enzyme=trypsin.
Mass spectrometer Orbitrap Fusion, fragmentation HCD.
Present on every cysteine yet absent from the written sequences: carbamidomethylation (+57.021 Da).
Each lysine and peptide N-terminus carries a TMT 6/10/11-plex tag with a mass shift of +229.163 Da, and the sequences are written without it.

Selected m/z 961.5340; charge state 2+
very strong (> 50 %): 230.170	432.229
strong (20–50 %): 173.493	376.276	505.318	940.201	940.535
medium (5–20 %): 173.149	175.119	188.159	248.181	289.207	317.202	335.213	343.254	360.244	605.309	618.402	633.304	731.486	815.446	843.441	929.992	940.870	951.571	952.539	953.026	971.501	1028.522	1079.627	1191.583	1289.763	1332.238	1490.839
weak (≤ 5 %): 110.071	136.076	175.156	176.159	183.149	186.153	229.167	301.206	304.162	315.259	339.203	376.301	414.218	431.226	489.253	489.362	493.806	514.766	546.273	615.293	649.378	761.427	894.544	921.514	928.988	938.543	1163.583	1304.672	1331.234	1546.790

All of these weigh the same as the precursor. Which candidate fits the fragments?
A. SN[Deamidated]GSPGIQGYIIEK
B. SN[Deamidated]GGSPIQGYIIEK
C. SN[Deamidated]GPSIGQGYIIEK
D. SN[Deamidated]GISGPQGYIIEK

SN[Deamidated]GGSPIQGYIIEK (B). The b and y ions that match come to 17 for A, 20 for B, 17 for C and 17 for D.

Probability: 99%
Labelled peaks:
136.076  immonium Y
230.170  intact tag
289.207  a1
317.202  b1
339.203  internal PIQ
376.276  y1
414.218  b2-18
432.229  b2
489.253  b3
505.318  y2
546.273  b4
605.309  a5
615.293  b5-18
618.402  y3
633.304  b5
731.486  y4
815.446  a7
843.441  b7
894.544  y5
951.571  y6
953.026  parent-17^2+
971.501  b8
1028.522  b9
1079.627  y7
1163.583  a10
1191.583  b10
1289.763  y9
1304.672  b11
1490.839  y12
1546.790  b13